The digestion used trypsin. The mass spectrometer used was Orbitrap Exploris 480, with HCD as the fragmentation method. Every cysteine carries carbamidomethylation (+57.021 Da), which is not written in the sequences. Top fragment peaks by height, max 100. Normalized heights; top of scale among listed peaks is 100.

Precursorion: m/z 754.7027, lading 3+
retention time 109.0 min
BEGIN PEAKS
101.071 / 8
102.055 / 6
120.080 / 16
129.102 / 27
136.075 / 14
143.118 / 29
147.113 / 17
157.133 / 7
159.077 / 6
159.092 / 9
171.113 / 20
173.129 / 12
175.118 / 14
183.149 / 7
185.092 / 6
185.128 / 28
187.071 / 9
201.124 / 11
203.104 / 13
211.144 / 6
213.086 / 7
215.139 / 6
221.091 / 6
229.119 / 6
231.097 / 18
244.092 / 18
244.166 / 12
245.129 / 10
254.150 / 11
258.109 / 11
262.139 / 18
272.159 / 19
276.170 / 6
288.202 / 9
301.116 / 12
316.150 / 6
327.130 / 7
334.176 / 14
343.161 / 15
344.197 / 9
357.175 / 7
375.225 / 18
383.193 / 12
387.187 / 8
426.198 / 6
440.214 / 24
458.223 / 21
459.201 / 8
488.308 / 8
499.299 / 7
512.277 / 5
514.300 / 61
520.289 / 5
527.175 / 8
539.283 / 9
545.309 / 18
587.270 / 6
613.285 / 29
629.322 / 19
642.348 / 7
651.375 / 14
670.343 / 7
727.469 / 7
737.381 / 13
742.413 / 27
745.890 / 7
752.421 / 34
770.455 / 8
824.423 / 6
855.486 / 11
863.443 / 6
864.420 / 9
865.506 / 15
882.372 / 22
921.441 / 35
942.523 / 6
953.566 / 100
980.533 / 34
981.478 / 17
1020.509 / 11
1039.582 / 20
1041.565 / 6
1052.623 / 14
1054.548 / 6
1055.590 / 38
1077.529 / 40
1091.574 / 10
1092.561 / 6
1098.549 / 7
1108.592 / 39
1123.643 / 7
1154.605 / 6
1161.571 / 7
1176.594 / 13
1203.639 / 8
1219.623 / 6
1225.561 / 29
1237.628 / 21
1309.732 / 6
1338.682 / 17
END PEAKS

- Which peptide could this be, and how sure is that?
  ADNWQAM[Oxidation]FKDPSILDPEIR
Confidence in the match: 99%

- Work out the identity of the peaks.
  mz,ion
175.118,y(1)
288.202,y(2)
514.300,y(4)
629.322,y(5)
742.413,y(6)
855.486,y(7)
942.523,y(8)
1039.582,y(9)
520.289,y(9)++
1154.605,y(10)
824.423,y(14)++
981.478,y(16)++
187.071,b(2)
301.116,b(3)
159.077,a(2)
101.071,imm. Q
102.055,imm. E
120.080,imm. F
159.092,imm. W
Looks chimeric with: GLTEQDITYLLDK, 2+, precursor 754.89. Ions: y(1) 147.113, b(2) 171.113, y(2) 262.139, b(3) 272.159, y(3) 375.225, y(4) 488.308, y(6) 752.421, y(7) 865.506, y(8) 980.533, y(9) 1108.592, y(10) 1237.628, y(11) 1338.682